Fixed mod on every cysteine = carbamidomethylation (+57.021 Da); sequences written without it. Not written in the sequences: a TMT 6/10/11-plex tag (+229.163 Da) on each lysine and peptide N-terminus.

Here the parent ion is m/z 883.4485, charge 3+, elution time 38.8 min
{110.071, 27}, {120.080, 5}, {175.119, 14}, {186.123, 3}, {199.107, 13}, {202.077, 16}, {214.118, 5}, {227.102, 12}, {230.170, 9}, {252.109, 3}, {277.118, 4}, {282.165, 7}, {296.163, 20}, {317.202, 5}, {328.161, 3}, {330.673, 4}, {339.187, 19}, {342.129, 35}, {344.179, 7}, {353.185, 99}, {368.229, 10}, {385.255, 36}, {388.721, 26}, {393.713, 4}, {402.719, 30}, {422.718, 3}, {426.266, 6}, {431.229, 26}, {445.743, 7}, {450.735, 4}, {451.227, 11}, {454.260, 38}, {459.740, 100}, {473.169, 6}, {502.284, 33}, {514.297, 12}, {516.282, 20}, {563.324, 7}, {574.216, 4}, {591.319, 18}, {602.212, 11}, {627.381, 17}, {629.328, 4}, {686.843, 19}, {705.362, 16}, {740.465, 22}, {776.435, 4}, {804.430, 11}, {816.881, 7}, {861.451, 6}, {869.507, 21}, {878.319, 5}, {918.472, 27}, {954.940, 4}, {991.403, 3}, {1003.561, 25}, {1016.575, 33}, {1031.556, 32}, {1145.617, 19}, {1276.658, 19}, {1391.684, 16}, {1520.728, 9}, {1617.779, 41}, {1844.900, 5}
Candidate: SHHNVGGLPEDMEFELLEPLR
Assignment confidence: confident, 99%
Modified residues: only the fixed ones; Elemental formula: C114[13C]4H183N30[15N]O36S; Monoisotopic mass: 2647.3267 Da; Error: -1.2 ppm; Cleavages seen: 19 of 20; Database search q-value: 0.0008; Observed mass: 2647.324 Da; Order not shown by the fragments: P19-L20
Ions assigned: imm H at 110.071 | imm F at 120.080 | y1 at 175.119 | internal NV-CO at 186.123 | internal PE-CO at 199.107 | internal NV at 214.118 | internal PE at 227.102 | intact tag at 230.170 | internal HN at 252.109 | internal EF at 277.118 | b3++ at 296.163 | b1 at 317.202 | internal NVGG at 328.161 | internal PED at 342.129 | b4-H2O++ at 344.179 | b4++ at 353.185 | y3-NH3 at 368.229 | y3 at 385.255 | b5-H2O++ at 393.713 | b5++ at 402.719 | b6-NH3++ at 422.718 | a2 at 426.266 | b6++ at 431.229 | b7-H2O++ at 450.735 | b7-NH3++ at 451.227 | b2 at 454.260 | b7++ at 459.740 | internal PEDM at 473.169 | y4 at 514.297 | b8++ at 516.282 | a3 at 563.324 | b3 at 591.319 | internal PEDME at 602.212 | y5 at 627.381 | b10++ at 629.328 | b11++ at 686.843 | b4 at 705.362 | y6 at 740.465 | a5 at 776.435 | b5 at 804.430 | b13++ at 816.881 | b6 at 861.451 | y7 at 869.507 | b7 at 918.472 | b15++ at 954.940 | a8 at 1003.561 | y8 at 1016.575 | b8 at 1031.556 | y9 at 1145.617 | y10 at 1276.658 | y11 at 1391.684 | y12 at 1520.728 | y13 at 1617.779 | y16 at 1844.900

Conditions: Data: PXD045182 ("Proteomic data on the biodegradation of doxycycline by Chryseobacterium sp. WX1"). The sample originates from Chryseobacterium sp. P567. Sample details: strain: WX1; material: cells; time: 24 h; medium: doxycycline degradation medium. Peptides were generated by digestion with trypsin. Note that the data were acquired on Orbitrap Exploris 480 with HCD fragmentation.